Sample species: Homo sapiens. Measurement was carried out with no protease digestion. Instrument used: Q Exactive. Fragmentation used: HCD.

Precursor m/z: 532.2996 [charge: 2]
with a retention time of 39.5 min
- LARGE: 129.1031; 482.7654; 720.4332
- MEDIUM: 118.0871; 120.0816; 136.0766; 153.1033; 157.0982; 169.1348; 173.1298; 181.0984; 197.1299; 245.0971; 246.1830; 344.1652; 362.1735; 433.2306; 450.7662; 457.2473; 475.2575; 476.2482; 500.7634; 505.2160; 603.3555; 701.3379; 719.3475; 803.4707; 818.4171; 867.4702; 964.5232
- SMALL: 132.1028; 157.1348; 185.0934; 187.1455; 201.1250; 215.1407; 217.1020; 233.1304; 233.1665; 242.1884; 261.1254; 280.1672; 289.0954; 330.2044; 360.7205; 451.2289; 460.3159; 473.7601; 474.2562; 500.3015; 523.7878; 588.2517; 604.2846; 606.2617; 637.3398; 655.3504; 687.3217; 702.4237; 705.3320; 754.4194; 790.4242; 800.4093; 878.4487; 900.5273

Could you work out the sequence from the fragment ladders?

Precursor: m/z 532.2996; charge: 2+; neutral mass: 1062.585 Da.

y-ion ladder, read starting at the C-terminus, from H2O plus a proton (19.018):
y1 118.0871: +99.0693 = V
y2 246.1830: +128.0959 = K
y4 460.3159: +214.1329 = a gap that could be L/I + T
y6 720.4332: +260.1173 = a gap that could be L/I + M(+15.99), or P + Y
y7 867.4702: +147.0370 = M(+15.99)
y8 964.5232: +97.0530 = P
Between the last y ion and the whole peptide (MH+): 99.07 = V

b series from the N-terminal end, starting value H+ (1.007):
b2 197.1299: +196.1226 = a gap that could be P + V
b3 344.1652: +147.0353 = M(+15.99)
b5 604.2846: +260.1194 = a gap that could be L/I + M(+15.99), or P + Y
b6 705.3320: +101.0474 = T
b7 818.4171: +113.0851 = L/I
Delta mass, final b ion to full peptide (MH+ minus water): 227.16 = a gap that could be K + V

Together the steps give VPM[Oxidation]<gap 260.1194>TLKV, with each open stretch written as its mass. L is written for L/I.

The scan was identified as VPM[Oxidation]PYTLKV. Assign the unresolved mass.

260.1194: PY, 260.116 by calculation
Total: 1062.578 Da calculated, 1062.585 Da from the precursor.

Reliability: 99%
Fragment ions: [(118.0871, "y1"), (136.0766, "Y immonium"), (169.1348, "a2"), (197.1299, "b2"), (246.1830, "y2"), (280.1672, "b3-CH4SO"), (344.1652, "b3"), (360.7205, "y6 2+"), (362.1735, "PYT internal"), (450.7662, "y8-CH4SO 2+"), (460.3159, "y4"), (473.7601, "b8 2+"), (474.2562, "y8-NH3 2+"), (475.2575, "PYTL internal"), (482.7654, "y8 2+"), (500.3015, "precursor-CH4SO 2+"), (505.2160, "PM[Oxidation]PY internal"), (523.7878, "precursor-NH3 2+"), (603.3555, "PYTLK internal"), (604.2846, "b5"), (606.2617, "PM[Oxidation]PYT internal"), (687.3217, "b6-H2O"), (702.4237, "y6-H2O"), (705.3320, "b6"), (719.3475, "PM[Oxidation]PYTL internal"), (720.4332, "y6"), (754.4194, "b7-CH4SO"), (790.4242, "a7"), (800.4093, "b7-H2O"), (803.4707, "y7-CH4SO"), (818.4171, "b7"), (867.4702, "y7"), (900.5273, "y8-CH4SO"), (964.5232, "y8")]